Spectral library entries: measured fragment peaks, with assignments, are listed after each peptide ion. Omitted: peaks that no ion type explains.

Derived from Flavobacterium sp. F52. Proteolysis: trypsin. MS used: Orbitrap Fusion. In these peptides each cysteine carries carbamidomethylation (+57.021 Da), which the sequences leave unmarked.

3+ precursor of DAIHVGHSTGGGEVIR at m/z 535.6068
294.155: 6 (int. HVG)
365.686: 14 (b7^2)
394.716: 7 (y8^2)
400.193: 11 (b8-18^2)
409.204: 19 (b8^2)
435.892: 27 (y13^3)
437.213: 12 (b4)
450.721: 18 (b9-18^2)
473.584: 19 (y14^3)
479.235: 13 (b10-18^2)
497.268: 13 (y15^3)
506.760: 7 (y10^2)
516.309: 9 (y4)
529.603: 35 (precursor-18^3)
573.336: 9 (y5)
575.803: 7 (y12-18^2)
584.806: 45 (y12^2)
593.302: 7 (b6)
609.778: 13 (b13^2)
630.354: 31 (y6)
644.328: 17 (y13-18^2)
653.334: 97 (y13^2)
687.375: 100 (y7)
700.874: 8 (y14-18^2)
709.878: 13 (y14^2)
710.373: 20 (y14^2 13C)
788.423: 52 (y8)
875.452: 46 (y9)
Posterior probability: 0.99

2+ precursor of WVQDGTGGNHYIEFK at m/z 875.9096
258.160: 18 (a2)
286.158: 21 (b2)
294.182: 15 (y2)
301.116: 9 (int. QDG)
414.215: 20 (b3)
423.220: 30 (y3)
529.232: 17 (b4)
536.312: 22 (y4)
586.257: 9 (b5)
687.309: 14 (b6)
699.376: 18 (y5)
724.327: 22 (y13-18^2)
724.820: 42 (y13-17^2)
733.337: 100 (y13^2)
782.872: 33 (y14^2)
866.907: 33 (precursor-18^2)
867.396: 58 (precursor-17^2)
1007.490: 12 (y8)
1064.519: 14 (y9)
Posterior probability: 0.99

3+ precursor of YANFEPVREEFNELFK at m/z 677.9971
235.110: 7 (b2)
326.170: 12 (int. EPV)
349.151: 14 (b3)
496.218: 4 (b4)
599.961: 4 (y14^3)
600.293: 8 (y14^3 13C)
618.287: 3 (b10^2)
625.256: 3 (b5)
671.990: 4 (precursor-18^3)
672.318: 14 (precursor-17^3)
695.853: 4 (y11-17^2)
704.362: 43 (y11^2)
768.883: 34 (y12^2)
813.359: 4 (b13^2)
842.417: 34 (y13^2)
890.936: 4 (y14-17^2)
899.439: 71 (y14^2)
899.943: 100 (y14^2 13C)
926.446: 3 (y7)
934.958: 39 (y15^2)
Posterior probability: 0.99

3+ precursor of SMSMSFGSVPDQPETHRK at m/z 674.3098
219.080: 4 (b2)
288.102: 12 (b3-18)
306.112: 21 (b3)
419.137: 4 (b4-18)
437.151: 7 (b4)
439.728: 12 (y7-17^2)
524.184: 8 (b5)
541.323: 6 (y4)
554.278: 44 (y9^2)
603.807: 8 (y10^2)
647.326: 13 (y11^2)
667.334: 4 (y12-17^2)
668.307: 9 (precursor-18^3)
668.643: 24 (precursor-17^3)
749.373: 35 (y13^2)
767.410: 14 (y6)
784.385: 6 (y14-17^2)
792.888: 100 (y14^2)
849.406: 5 (y15-18^2)
858.407: 23 (y15^2)
858.911: 36 (y15^2 13C)
892.922: 4 (y16-18^2)
893.422: 11 (y16-17^2)
895.475: 12 (y7)
901.922: 77 (y16^2)
1107.551: 24 (y9)
Posterior probability: 0.99